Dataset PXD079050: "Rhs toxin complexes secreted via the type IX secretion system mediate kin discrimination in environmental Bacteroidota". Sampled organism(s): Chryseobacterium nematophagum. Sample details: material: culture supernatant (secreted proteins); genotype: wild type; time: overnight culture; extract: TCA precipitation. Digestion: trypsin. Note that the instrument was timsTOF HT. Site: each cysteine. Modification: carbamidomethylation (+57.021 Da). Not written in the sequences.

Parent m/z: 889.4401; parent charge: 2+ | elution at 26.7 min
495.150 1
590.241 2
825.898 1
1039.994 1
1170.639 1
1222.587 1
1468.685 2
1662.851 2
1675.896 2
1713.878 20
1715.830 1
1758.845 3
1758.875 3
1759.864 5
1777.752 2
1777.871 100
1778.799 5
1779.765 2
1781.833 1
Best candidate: DMM(ox)TISSKETLKSYK
Certainty: low, 50%
Other contenders: DM(ox)MTISSKETLKSYK [low, 40%]
Peak assignments (best match):
y10: 1170.639
y14: 1662.851
b4: 495.150
b13: 1468.685
b5-H2O: 590.241
precursor: 1777.871